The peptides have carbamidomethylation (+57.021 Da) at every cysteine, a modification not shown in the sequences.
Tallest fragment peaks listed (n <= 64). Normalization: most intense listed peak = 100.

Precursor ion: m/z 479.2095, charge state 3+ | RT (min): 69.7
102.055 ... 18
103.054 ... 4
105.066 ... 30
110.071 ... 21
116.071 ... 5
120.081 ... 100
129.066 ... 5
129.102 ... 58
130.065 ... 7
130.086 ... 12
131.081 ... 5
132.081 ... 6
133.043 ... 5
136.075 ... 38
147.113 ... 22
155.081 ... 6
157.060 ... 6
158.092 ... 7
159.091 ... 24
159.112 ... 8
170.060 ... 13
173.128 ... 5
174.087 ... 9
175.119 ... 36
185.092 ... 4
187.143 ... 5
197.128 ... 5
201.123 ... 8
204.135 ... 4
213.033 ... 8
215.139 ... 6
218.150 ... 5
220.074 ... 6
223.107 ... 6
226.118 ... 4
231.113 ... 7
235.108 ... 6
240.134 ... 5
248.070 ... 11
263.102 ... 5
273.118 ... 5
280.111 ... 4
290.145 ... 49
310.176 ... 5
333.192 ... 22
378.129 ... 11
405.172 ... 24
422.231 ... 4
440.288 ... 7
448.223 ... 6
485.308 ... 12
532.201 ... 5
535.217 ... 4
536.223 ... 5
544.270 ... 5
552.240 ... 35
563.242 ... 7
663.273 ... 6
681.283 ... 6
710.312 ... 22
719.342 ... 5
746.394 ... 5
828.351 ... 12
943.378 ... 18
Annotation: 175.119 y1 +R; 290.145 y2 +D; 405.172 y3 +D; 552.240 y4 +F; 681.283 y5 +E; 828.351 y6 +F; 943.378 y7 +D; 158.092 y1-17; 273.118 y2-17; 535.217 y4-17; 663.273 y5-18; 174.087 a2; 235.108 int. DF-28; 263.102 int. DF; 378.129 int. FDD; 102.055 imm. E; 120.081 imm. F; 136.075 imm. Y
Proposed peptides:
1. NSYKDFEFDDR	confident
Elemental formula: C63H86N16O23
Monoisotopic mass: 1434.6052 Da
Cleavages seen: 7 of 10
Neutral mass: 1434.607 Da
Order not fixed by the main ion series: N1-K4

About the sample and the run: The sample comes from Mytilus edulis. Conditions of this sample: material: digestive gland mitochondria; extract: phosphoprotein enrichment; treatment: hypoxia-reoxygenation (10 min anoxia, 15 min reoxygenation). Enzyme used for proteolysis: trypsin. What were the spectra measured on? Q Exactive.